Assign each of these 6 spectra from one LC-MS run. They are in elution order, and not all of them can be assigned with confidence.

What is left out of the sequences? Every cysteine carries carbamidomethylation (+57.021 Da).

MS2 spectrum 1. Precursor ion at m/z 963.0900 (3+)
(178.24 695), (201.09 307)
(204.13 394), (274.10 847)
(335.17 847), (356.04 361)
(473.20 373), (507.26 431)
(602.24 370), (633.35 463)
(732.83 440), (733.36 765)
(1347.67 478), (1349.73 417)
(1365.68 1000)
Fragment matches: y2 at 204.13, y3 at 335.17, y5 at 507.26, y7 at 733.36, b3 at 274.10, AE internal at 201.09
Interpretation: SGETNGYLDGTQAEPAAGPRT[+79.9663]PETAMGK at M+1, 0.50

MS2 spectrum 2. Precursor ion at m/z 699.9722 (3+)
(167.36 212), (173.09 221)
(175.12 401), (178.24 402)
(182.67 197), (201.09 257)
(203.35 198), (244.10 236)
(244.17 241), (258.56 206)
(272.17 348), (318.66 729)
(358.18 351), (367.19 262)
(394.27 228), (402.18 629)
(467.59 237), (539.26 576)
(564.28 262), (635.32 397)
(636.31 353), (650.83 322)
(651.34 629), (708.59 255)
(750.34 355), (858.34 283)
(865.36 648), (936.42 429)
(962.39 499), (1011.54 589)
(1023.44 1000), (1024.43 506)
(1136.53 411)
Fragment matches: y1 at 175.12, y2 at 272.17, y4 at 564.28, y5 at 635.32, y6 at 750.34, y7 at 865.36, y8 at 936.42, y9 at 1023.44, y10 at 1136.53, y15^2+ at 858.34, b8 at 962.39, b5-98 at 539.26, b6-98 at 636.31, b6-98^2+ at 318.66, b7-98^2+ at 367.19, AE-28 internal at 173.09, AE internal at 201.09
Interpretation: PERSS[+79.9663]PPMLSADDAEYPR, 0.75 / PERS[+79.9663]SPPMLSADDAEYPR, 0.20
From protein: SRC kinase signaling inhibitor 1 (Srcin1, Q9QWI6)

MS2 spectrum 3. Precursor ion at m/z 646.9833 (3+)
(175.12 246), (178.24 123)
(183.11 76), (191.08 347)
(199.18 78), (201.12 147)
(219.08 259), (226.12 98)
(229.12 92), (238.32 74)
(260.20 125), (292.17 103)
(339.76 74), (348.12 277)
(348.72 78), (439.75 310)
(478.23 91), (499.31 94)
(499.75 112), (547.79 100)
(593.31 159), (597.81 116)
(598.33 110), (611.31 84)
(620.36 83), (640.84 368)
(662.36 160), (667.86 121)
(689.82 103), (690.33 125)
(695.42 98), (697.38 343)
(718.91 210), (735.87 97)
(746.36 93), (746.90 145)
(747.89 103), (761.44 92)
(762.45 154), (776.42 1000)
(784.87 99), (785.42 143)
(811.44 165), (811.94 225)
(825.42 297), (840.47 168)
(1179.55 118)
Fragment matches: y1 at 175.12, y4 at 499.31, y6 at 695.42, y13^2+ at 689.82, y14^2+ at 746.36, b2 at 219.08, b3 at 348.12, y9-98^2+ at 439.75, y11-98^2+ at 547.79, y13-98^2+ at 640.84, y14-98^2+ at 697.38, y15-98^2+ at 746.90, y16-98^2+ at 811.44, a2 at 191.08, y13^2+ M+1 at 690.33, y16-98^2+ M+1 at 811.94
Interpretation: SMEVLSVTDGGS[+79.9663]PVPARR at M+1, 0.90
Elemental formula: C77H133N24O30PS | From protein: Serine/threonine-protein kinase BRSK2 (Brsk2, Q69Z98) | Residues the ladder does not order: S1-M2, S6-S12, P13-V14, P15-R17

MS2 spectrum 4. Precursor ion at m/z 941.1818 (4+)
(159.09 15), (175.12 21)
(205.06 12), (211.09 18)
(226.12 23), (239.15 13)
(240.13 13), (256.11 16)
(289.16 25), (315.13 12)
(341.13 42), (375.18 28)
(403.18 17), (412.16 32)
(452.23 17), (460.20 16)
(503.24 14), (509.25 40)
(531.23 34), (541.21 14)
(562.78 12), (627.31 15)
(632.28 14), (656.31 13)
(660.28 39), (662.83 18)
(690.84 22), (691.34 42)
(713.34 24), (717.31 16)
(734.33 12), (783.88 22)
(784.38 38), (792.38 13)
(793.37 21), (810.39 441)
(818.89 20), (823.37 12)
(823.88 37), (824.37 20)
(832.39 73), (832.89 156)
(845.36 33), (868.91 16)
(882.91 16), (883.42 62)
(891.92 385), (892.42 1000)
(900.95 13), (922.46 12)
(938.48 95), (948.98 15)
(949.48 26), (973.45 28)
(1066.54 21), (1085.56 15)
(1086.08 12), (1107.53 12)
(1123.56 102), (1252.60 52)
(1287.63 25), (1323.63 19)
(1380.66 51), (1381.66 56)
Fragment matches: none made
Interpretation: no confident match

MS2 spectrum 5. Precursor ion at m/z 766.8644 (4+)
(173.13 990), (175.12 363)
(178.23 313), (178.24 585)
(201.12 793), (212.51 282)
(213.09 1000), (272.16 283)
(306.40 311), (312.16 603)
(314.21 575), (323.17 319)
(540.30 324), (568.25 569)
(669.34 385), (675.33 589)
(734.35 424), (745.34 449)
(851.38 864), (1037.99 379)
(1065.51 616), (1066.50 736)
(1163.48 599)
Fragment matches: y6 at 675.33, y10 at 1163.48, y13^2+ at 745.34, y15^2+ at 851.38, b2 at 201.12, b3 at 314.21, y10-98 at 1065.51, a2 at 173.13, PD internal at 213.09, PDV internal at 312.16
Interpretation: SLLLADSNGYTNLPDVVQPSHS[+79.9663]PTENSK at M+1, 0.50 / SLLLADSNGYTNLPDVVQPS[+79.9663]HSPTENSK at M+1, 0.05

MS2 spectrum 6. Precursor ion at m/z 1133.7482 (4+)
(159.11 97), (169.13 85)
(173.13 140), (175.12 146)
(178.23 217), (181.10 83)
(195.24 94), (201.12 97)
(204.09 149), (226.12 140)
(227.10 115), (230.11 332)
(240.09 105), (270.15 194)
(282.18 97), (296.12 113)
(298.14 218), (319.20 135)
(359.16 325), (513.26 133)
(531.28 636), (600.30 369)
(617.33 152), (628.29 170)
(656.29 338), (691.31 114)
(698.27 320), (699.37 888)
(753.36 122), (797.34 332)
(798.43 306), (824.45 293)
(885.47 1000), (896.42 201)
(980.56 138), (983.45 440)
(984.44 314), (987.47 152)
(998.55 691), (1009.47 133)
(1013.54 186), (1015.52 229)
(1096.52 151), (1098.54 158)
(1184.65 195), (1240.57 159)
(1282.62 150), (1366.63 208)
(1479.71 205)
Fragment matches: y3 at 319.20, y5 at 531.28, y6 at 698.27, y7 at 797.34, y8 at 896.42, y9 at 983.45, y10 at 1096.52, y12 at 1282.62, b2 at 230.11, b3 at 359.16, b6 at 656.29, b12 at 1366.63, b13 at 1479.71, y2-17 at 201.12, y5-18 at 513.26, y6-98 at 600.30, y7-98 at 699.37, y8-98 at 798.43, y9-98 at 885.47, y10-98 at 998.55, y12-98 at 1184.65, a6 at 628.29, PQ internal at 226.12, EP internal at 227.10, EPA internal at 298.14
Interpretation: TQEPAEPQKDELLGFTDQS[+79.9663]FS[+79.9663]PEDAESLSVLSVVS[+79.9663]PDTAK, 0.35 / TQEPAEPQKDELLGFT[+79.9663]DQSFS[+79.9663]PEDAESLSVLSVVS[+79.9663]PDTAK, 0.20 / TQEPAEPQKDELLGFTDQSFS[+79.9663]PEDAES[+79.9663]LSVLSVVS[+79.9663]PDTAK, 0.15 / TQEPAEPQKDELLGFT[+79.9663]DQS[+79.9663]FSPEDAESLSVLSVVS[+79.9663]PDTAK, 0.05

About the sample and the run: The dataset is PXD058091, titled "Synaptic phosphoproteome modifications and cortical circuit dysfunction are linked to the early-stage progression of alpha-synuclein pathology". Organism(s): Mus musculus. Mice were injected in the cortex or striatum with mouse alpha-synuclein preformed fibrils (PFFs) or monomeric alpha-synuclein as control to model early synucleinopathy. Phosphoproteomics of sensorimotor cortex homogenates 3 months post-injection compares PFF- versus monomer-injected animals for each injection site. Sample details: strain: C57; material: sensorimotor cortex homogenate; treatment: alpha-synuclein preformed fibrils; time: 3 months post-injection; extract: phosphopeptide enrichment (PolyMAC). Protease used: trypsin. The spectra come from Orbitrap Fusion Lumos, and fragmentation was by HCD.